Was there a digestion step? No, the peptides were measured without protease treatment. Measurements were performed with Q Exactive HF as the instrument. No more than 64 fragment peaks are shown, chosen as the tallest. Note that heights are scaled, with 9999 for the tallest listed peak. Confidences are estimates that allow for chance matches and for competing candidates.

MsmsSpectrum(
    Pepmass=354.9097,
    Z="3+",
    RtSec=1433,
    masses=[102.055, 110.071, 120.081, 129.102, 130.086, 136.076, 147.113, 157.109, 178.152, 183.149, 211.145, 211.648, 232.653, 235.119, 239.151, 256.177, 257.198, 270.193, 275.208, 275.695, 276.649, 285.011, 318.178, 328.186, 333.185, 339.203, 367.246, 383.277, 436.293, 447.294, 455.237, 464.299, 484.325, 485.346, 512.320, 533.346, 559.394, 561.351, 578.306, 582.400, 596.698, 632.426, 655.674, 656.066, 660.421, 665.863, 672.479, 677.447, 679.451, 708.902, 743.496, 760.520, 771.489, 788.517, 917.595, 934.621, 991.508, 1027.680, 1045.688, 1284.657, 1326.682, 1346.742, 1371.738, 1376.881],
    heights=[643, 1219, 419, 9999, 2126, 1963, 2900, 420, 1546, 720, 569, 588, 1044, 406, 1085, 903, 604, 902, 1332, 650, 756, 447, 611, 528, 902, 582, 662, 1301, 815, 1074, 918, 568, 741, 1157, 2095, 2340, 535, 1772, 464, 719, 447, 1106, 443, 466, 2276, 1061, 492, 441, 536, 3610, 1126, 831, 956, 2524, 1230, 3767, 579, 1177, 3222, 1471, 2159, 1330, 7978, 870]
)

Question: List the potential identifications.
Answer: KVRPPPLKK
Posterior probability: 99%

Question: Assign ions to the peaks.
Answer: 129.10: y1-H2O; 130.09: y1-NH3; 147.11: y1; 211.15: b2-NH3; 232.65: b4-NH3++; 257.20: y2-H2O; 275.21: y2; 367.25: b3-NH3; 436.29: internal-PPLK; 464.30: b4-NH3; 485.35: y4; 533.35: internal-PPPLK; 561.35: b5-NH3; 582.40: y5; 679.45: y6; 760.52: a7; 771.49: b7-NH3; 788.52: b7; 917.60: y8-NH3; 934.62: y8